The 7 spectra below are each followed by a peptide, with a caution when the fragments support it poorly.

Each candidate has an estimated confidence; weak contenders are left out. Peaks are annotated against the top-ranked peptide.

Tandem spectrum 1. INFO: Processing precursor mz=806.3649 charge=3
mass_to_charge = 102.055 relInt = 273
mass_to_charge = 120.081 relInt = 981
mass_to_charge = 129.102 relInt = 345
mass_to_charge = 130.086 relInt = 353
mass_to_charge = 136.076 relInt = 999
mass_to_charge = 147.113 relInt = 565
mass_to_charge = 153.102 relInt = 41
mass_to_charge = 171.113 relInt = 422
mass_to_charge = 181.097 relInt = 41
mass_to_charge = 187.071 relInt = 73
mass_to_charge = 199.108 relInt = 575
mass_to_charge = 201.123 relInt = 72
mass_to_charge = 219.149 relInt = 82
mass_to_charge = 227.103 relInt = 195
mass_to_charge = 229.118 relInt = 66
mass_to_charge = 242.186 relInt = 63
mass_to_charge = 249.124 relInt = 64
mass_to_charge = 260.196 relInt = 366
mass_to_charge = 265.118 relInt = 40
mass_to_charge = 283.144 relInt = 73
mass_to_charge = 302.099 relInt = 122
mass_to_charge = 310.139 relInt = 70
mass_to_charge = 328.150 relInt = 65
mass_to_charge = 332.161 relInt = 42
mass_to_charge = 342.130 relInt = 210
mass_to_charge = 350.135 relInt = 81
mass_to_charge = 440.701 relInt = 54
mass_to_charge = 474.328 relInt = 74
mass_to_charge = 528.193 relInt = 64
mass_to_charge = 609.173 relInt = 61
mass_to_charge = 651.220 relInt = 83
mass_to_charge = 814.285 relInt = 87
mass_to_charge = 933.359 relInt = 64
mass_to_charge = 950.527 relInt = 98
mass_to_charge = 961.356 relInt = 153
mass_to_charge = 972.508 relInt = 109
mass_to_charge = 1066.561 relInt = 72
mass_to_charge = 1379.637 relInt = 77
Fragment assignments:
- 102.055: imm. E
- 120.081: imm. F
- 129.102: y1-H2O+
- 130.086: y1-NH3+
- 136.076: imm. Y
- 147.113: y1+
- 171.113: a2+
- 181.097: b2-H2O+
- 187.071: int. GE
- 199.108: b2+
- 201.123: int. VE-CO
- 229.118: int. VE
- 242.186: y2-H2O+
- 249.124: int. TF
- 260.196: y2+
- 302.099: int. DGE
- 350.135: b3+
- 474.328: y4+
- 651.220: b6+
- 814.285: b7+
- 933.359: a8+
- 950.527: y9+
- 961.356: b8+
Sequences that fit: {"TPEDGEYFVEYDGGNTFTILK with a sodium ion in place of a proton (+21.982 Da); the site is not settled": 0.40}
Measured neutral mass: 2416.073 Da

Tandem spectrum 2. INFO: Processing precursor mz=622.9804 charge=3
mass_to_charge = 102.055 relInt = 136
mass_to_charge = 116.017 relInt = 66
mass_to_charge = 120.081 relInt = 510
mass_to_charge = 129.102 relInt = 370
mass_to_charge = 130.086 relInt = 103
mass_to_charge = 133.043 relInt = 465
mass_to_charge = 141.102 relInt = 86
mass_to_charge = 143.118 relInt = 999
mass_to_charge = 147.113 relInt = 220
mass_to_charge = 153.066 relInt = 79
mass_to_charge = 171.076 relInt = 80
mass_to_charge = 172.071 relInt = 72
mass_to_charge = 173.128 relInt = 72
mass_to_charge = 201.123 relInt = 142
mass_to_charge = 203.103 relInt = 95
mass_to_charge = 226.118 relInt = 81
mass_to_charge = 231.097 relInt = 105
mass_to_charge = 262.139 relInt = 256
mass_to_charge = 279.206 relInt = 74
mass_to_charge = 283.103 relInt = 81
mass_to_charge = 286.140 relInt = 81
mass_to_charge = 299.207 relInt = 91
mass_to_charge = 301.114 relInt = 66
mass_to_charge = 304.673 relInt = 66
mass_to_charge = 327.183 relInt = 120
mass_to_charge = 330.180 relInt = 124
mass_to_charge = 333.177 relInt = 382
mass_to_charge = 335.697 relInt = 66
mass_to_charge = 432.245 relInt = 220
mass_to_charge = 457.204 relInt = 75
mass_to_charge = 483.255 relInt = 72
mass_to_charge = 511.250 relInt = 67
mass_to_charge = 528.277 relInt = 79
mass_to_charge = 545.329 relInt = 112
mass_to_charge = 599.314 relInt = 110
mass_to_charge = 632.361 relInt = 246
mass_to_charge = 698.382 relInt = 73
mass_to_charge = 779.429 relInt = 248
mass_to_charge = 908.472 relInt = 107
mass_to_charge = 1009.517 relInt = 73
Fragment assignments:
- 102.055: imm. E
- 120.081: imm. F
- 129.102: y1-H2O+
- 130.086: y1-NH3+
- 133.043: imm. C(cam)
- 141.102: b2-H2O++
- 143.118: a1+
- 147.113: y1+
- 172.071: int. NG
- 173.128: int. SL-CO
- 201.123: int. SL
- 203.103: int. TE-CO
- 231.097: int. TE
- 262.139: y2+
- 283.103: int. ENG-H2O
- 286.140: int. VAD
- 299.207: b2+
- 301.114: int. ENG
- 333.177: y3+
- 432.245: y4+
- 545.329: y5+
- 599.314: b5+
- 632.361: y6+
- 698.382: b6+
- 779.429: y7+
- 908.472: y8+
- 1009.517: y9+
Sequences that fit: {"(+57.02)-IKENGVC(+57.02)TEFSLVADK": 0.65, "IK(+57.02)ENGVC(+57.02)TEFSLVADK": 0.10}
The peaks do not settle the modification site.
Measured neutral mass: 1865.919 Da

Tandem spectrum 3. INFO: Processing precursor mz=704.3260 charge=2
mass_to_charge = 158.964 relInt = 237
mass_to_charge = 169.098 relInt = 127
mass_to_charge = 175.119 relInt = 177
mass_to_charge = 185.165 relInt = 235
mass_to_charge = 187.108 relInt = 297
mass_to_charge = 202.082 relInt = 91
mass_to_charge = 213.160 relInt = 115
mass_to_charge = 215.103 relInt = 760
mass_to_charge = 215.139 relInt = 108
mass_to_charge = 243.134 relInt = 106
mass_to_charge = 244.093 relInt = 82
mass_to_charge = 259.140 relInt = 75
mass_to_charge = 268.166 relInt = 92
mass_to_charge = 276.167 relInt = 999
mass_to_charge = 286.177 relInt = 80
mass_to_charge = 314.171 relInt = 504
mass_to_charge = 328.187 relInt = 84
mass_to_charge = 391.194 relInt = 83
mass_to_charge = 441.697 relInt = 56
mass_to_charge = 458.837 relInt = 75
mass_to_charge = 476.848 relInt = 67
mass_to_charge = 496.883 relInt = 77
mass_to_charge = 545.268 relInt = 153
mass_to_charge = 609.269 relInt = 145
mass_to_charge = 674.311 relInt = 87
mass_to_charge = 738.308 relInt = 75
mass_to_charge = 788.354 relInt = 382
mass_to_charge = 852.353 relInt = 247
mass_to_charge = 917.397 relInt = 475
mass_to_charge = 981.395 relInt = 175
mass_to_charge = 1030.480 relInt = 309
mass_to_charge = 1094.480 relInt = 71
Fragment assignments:
- 175.119: y1+
- 185.165: int. VL-CO
- 187.108: a2+
- 213.160: int. VL
- 215.103: b2+
- 215.139: int. LE-CO
- 243.134: int. LE
- 244.093: int. EN
- 259.140: y2-NH3+
- 276.167: y2+
- 286.177: a3+
- 314.171: b3+
- 328.187: int. DVL
- 391.194: y3+
- 545.268: y5-CH4SO+
- 609.269: y5+
- 674.311: y6-CH4SO+
- 738.308: y6+
- 788.354: y7-CH4SO+
- 852.353: y7+
- 917.397: y8-CH4SO+
- 981.395: y8+
- 1030.480: y9-CH4SO+
- 1094.480: y9+
Sequences that fit: {"VDVLENQ(+0.98)AM(+15.99)DTR": 0.95}
Measured neutral mass: 1406.637 Da

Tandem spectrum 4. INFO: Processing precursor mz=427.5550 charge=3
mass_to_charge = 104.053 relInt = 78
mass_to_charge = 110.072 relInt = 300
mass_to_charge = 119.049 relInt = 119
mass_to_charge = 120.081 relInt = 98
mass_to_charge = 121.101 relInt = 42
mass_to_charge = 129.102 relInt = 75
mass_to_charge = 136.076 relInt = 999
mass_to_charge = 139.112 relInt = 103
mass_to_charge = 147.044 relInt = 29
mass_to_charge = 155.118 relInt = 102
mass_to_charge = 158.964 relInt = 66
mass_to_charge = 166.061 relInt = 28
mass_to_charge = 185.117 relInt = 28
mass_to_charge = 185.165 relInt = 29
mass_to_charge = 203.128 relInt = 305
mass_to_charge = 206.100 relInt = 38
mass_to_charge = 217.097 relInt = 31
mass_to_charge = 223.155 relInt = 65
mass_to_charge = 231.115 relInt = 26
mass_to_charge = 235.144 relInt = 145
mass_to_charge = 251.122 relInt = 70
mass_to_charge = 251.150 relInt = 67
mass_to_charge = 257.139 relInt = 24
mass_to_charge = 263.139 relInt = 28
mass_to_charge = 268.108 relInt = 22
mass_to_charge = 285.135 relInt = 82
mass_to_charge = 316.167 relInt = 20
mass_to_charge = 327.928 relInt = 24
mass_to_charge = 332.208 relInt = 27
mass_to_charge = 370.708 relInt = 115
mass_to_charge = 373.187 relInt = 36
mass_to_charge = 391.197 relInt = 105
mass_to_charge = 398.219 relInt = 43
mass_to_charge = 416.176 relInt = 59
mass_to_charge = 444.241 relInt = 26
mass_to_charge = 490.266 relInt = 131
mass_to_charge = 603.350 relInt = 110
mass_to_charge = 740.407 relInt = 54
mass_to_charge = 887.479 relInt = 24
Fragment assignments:
- 104.053: imm. M
- 110.072: imm. H
- 120.081: imm. F
- 129.102: y1-H2O+
- 136.076: imm. Y
- 223.155: int. HL-CO
- 231.115: int. VM
- 235.144: a2+
- 251.150: int. HL
- 257.139: int. FH-CO
- 263.139: b2+
- 285.135: int. FH
- 370.708: y6++
- 373.187: y3-H2O+
- 391.197: y3+
- 398.219: int. FHL
- 416.176: int. MFH
- 444.241: y7++
- 490.266: y4+
- 603.350: y5+
- 740.407: y6+
- 887.479: y7+
Sequences that fit: {"YVMFHLVN(-17.03)FK": 0.75}
Measured neutral mass: 1279.643 Da

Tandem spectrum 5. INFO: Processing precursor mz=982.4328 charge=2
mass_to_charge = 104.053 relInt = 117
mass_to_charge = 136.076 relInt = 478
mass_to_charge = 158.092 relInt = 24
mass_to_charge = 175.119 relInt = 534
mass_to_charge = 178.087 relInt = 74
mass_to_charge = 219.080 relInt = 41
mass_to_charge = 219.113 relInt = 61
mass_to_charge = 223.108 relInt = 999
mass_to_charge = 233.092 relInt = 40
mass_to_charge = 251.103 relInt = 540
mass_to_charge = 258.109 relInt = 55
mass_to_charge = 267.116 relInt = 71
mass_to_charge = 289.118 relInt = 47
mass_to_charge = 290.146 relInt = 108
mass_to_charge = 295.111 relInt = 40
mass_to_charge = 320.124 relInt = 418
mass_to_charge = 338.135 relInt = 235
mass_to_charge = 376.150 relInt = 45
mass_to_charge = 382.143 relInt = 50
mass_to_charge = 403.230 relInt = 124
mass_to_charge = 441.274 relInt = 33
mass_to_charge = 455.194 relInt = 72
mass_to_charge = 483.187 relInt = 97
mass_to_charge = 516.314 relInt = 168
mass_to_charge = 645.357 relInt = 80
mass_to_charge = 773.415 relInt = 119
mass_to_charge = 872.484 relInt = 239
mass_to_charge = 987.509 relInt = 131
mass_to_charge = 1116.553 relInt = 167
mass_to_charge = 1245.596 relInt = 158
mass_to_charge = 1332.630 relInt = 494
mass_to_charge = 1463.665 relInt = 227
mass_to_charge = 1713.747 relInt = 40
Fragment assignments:
- 104.053: imm. M
- 136.076: imm. Y
- 158.092: y1-NH3+
- 175.119: y1+
- 219.080: int. MS
- 223.108: a2+
- 233.092: b2-H2O+
- 251.103: b2+
- 258.109: int. QE
- 267.116: int. YM-CO
- 290.146: y2+
- 295.111: int. YM
- 320.124: b3-H2O+
- 338.135: b3+
- 382.143: int. SYM
- 403.230: y3+
- 483.187: b4-H2O+
- 516.314: y4+
- 645.357: y5+
- 773.415: y6+
- 872.484: y7+
- 987.509: y8+
- 1116.553: y9+
- 1245.596: y10+
- 1332.630: y11+
- 1463.665: y12+
Sequences that fit: {"SYSYMSQ(+0.98)EDVQELLDR": 0.99}
Measured neutral mass: 1962.851 Da

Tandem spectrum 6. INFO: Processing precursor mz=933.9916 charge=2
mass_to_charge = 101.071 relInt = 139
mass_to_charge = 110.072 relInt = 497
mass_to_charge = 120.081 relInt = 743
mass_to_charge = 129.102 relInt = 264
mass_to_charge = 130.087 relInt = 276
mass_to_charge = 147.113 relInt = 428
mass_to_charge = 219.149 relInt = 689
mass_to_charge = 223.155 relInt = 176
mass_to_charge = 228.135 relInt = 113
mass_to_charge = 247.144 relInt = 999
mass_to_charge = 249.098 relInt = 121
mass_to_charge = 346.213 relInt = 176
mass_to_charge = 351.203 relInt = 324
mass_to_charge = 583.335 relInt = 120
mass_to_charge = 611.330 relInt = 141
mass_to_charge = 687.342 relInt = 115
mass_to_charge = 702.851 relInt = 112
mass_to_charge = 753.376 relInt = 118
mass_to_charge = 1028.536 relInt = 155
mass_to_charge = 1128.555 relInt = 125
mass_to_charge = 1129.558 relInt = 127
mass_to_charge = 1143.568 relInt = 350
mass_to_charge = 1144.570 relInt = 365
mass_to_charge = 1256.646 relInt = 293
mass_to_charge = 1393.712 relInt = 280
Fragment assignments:
- 101.071: imm. Q
- 110.072: imm. H
- 120.081: imm. F
- 129.102: y1-H2O+
- 130.087: y1-NH3+
- 147.113: y1+
- 219.149: a2+
- 228.135: int. VQ
- 247.144: b2+
- 346.213: b3+
- 351.203: y3+
- 583.335: a5+
- 611.330: b5+
- 1028.536: y9+
- 1143.568: y10+
- 1144.570: y10+ isotope
- 1256.646: y11+
- 1393.712: y12+
Sequences that fit: {"VFVQHIDVLENSLGFK with a sodium ion in place of a proton (+21.982 Da); the site is not settled": 0.90}
Measured neutral mass: 1865.969 Da

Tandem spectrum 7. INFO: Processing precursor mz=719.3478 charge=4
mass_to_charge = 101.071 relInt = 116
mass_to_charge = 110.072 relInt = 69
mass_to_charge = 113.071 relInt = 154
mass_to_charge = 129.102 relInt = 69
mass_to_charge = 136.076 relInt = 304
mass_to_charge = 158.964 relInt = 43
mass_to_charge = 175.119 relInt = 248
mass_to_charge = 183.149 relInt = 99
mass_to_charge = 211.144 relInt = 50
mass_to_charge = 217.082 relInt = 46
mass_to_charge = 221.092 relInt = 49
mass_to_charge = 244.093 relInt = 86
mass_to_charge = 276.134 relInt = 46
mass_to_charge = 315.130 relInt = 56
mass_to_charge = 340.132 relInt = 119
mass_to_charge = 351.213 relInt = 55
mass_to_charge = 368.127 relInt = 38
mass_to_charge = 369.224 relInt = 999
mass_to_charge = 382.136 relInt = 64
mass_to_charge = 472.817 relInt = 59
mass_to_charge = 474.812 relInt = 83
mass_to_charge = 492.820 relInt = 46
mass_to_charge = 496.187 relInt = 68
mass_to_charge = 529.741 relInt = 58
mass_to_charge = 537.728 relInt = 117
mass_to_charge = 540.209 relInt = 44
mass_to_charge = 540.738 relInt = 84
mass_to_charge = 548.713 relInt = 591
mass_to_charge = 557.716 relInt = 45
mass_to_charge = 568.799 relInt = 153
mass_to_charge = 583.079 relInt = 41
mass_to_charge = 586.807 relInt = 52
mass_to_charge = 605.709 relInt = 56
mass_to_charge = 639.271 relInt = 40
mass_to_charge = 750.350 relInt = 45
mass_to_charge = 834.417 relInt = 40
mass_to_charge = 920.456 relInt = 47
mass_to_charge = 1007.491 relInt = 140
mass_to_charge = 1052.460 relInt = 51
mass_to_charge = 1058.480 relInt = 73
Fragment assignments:
- 101.071: imm. Q
- 110.072: imm. H
- 136.076: imm. Y
- 175.119: y1+
- 183.149: int. PI-CO
- 211.144: int. PI
- 217.082: int. SE
- 221.092: int. YG
- 244.093: int. GAD
- 315.130: int. GADA
- 340.132: a2+
- 351.213: y3-H2O+
- 368.127: b2+
- 369.224: y3+
- 382.136: int. HED
- 496.187: b3+
- 750.350: y6+
- 834.417: b6+
- 920.456: y8+
- 1007.491: y9+
Sequences that fit: {"(+57.02)-M(+15.99)YQKPIIQSEYGADAVSGLHEDPPR": 0.40}
Measured neutral mass: 2873.362 Da

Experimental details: The origin of the sample is Rattus norvegicus. Proteins were subjected to digestion with trypsin.